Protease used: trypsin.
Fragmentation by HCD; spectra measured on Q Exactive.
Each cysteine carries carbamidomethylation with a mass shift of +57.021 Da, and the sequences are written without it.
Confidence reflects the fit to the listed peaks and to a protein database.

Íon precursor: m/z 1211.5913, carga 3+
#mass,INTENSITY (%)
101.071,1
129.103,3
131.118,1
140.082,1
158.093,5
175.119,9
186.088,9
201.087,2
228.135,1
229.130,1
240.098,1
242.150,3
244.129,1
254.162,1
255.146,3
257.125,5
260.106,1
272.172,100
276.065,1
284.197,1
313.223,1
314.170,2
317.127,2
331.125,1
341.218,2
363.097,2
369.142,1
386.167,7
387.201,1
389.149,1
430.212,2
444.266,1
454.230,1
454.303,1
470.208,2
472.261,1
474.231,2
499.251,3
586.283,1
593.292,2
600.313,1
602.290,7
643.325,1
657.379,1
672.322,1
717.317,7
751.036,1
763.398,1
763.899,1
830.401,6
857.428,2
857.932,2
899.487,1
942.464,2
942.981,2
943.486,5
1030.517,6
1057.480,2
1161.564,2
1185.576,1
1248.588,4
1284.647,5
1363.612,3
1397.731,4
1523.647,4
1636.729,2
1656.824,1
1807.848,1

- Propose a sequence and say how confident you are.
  {"NAAELSQDLDKVIQMGLGLLCDSMSLLDQSDPR": 0.99}

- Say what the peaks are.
  101.071 = Q immonium, 158.093 = a2, 175.119 = y1, 186.088 = b2, 201.087 = int AE, 228.135 = int GLG, 229.130 = a3, 240.098 = b3-NH3, 242.150 = int IQ, 244.129 = int DK, 254.162 = y2-H2O, 255.146 = y2-NH3, 257.125 = b3, 260.106 = int QM, 272.172 = y2, 276.065 = int CD, 284.197 = int LGL, 314.170 = int AEL, 317.127 = int QMG, 331.125 = int SQD, 341.218 = int VIQ, 363.097 = int CDS, 369.142 = b4-NH3, 386.167 = b4, 387.201 = y3, 389.149 = int LCD, 430.212 = int IQMG, 472.261 = int VIQM, 474.231 = y4, 499.251 = b5, 586.283 = b6, 593.292 = b11^2, 602.290 = y5, 717.317 = y6, 763.398 = b14^2, 763.899 = b14^2+i, 830.401 = y7, 857.428 = b16^2, 857.932 = b16^2+i, 943.486 = y8, 1030.517 = y9, 1057.480 = b10, 1161.564 = y10, 1185.576 = b11, 1248.588 = y11, 1284.647 = b12, 1363.612 = y12, 1397.731 = b13, 1523.647 = y13, 1636.729 = y14, 1656.824 = b15

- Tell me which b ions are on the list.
  b2, b3, b4, b5, b6, b10, b11, b12, b13, b14, b15 and b16.

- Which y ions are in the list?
  y1, y2, y3, y4, y5, y6, y7, y8, y9, y10, y11, y12, y13 and y14.